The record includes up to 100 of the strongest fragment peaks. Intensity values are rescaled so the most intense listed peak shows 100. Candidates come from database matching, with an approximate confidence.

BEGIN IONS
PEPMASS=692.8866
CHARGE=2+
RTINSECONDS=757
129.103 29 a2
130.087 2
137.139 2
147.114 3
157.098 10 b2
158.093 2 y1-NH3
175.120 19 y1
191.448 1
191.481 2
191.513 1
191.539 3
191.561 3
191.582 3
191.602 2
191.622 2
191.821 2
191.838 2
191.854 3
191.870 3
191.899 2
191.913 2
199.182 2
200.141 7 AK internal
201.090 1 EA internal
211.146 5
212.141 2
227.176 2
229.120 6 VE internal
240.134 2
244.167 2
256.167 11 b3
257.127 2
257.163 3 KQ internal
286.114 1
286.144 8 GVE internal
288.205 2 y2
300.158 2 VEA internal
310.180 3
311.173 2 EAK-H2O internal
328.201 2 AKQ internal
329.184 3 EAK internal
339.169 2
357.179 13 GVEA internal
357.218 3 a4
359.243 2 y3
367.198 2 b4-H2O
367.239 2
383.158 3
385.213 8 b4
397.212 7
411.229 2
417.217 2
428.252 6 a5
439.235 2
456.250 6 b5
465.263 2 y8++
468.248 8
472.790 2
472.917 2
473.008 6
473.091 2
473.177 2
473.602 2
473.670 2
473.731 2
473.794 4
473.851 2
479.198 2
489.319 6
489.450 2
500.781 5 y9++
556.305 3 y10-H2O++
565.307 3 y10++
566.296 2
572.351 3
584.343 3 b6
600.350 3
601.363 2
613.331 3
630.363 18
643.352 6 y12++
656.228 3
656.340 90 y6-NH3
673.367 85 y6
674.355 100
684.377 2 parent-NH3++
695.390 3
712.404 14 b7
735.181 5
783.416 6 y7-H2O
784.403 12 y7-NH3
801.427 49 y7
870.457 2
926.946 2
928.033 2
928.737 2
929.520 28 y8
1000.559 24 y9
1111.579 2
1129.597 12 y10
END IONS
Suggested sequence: VGVEAKQP[+15.9949]NSAIR (medium, 70%); alternatively none of these (very low, 30%)

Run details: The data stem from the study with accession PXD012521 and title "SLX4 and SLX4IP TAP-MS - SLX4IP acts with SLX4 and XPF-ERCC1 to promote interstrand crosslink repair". The sample originates from Homo sapiens. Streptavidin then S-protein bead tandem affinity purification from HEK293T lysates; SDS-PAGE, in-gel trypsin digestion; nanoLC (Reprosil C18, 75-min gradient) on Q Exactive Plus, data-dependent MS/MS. The protein sample was treated with trypsin for digestion. Fragmentation was carried out by HCD.